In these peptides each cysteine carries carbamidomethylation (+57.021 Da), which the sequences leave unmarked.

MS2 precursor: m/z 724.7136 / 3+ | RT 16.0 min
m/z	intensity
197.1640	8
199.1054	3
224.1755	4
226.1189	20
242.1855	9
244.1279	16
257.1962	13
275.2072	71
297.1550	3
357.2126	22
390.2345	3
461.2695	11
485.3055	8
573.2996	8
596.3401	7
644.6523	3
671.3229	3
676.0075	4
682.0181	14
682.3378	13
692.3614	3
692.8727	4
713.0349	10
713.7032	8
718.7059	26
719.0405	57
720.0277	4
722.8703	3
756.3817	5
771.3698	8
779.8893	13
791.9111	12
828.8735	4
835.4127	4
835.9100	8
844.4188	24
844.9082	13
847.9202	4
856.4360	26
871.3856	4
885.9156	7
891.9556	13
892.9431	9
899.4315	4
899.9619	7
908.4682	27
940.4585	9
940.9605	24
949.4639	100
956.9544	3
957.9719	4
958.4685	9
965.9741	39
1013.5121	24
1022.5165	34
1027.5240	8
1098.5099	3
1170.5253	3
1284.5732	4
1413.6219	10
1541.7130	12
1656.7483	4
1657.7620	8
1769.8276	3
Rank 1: KLDKENALDRAEQAEADKK (50%); or KLDKENAIDRAEQAEADKK (50%)
Mass alone cannot separate the I and L versions.
Observed mass: 2171.119 Da
Labelled peaks (best match):
y2 275.2072
y3 390.2345
y4 461.2695
y10(2+) 573.2996
y13(2+) 722.8703
y14(2+) 779.8893
y15(2+) 844.4188
y16(2+) 908.4682
y17(2+) 965.9741
y18(2+) 1022.5165
y18(3+) 682.0181
b2 242.1855
b3 357.2126
b4 485.3055
b9 1027.5240
b12(2+) 692.3614
b13(2+) 756.3817
b14(2+) 791.9111
b15(2+) 856.4360
b16(2+) 891.9556
b17(2+) 949.4639
b18(2+) 1013.5121
y2-18 257.1962
y14-17(2+) 771.3698
y15-18(2+) 835.4127
y15-17(2+) 835.9100
y16-17(2+) 899.9619
y17-18(2+) 956.9544
b2-18 224.1755
b5-18 596.3401
b15-17(2+) 847.9202
b17-18(2+) 940.4585
b17-17(2+) 940.9605
precursor-18(3+) 718.7059
precursor-17(3+) 719.0405
internal DK 244.1279

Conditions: Species sampled: Homo sapiens. Sample details: material: saphenous vein tissue; clinical group: varicose vein; extract: 0.5 M NaCl extract. Method used for fragmentation: HCD.